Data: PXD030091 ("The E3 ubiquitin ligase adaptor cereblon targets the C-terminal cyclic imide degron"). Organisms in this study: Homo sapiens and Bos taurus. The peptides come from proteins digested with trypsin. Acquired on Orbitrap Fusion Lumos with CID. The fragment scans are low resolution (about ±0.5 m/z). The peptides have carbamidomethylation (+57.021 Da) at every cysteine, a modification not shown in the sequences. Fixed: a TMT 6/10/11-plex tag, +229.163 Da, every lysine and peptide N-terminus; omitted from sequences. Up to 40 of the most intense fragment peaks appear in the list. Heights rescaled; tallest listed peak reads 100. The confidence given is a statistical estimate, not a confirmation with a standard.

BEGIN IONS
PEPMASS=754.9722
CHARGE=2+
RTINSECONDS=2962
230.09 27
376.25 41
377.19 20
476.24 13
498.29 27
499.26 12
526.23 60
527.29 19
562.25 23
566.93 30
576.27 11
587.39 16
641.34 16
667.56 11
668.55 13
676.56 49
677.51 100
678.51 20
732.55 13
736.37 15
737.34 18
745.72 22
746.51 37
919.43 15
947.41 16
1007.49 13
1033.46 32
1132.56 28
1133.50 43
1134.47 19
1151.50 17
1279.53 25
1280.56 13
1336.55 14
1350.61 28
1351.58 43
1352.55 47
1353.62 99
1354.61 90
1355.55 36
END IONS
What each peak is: 1133.50 -> b6+, 376.25 -> y1+, 1033.46 -> y5+, 566.93 -> y6++, 1132.56 -> y6+, 562.25 -> y3+ or a3+, 745.72 -> parent-H2O++, 1134.47 -> b6+ iso1, 947.41 -> b4+, 919.43 -> y4+, 476.24 -> b2+
Best hit: FVNKGEK
Confidence: 98%
Modified residues: only the fixed ones
Molecular formula: C61[13C]12H120N13[15N]3O17
Precursor mass error: -2.2 ppm
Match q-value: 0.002
Protein: H/ACA ribonucleoprotein complex subunit 2 (NHP2, Q9NX24)
Position in protein: 70-76
Organism: Homo sapiens
Stretches of unproven order: G5-E6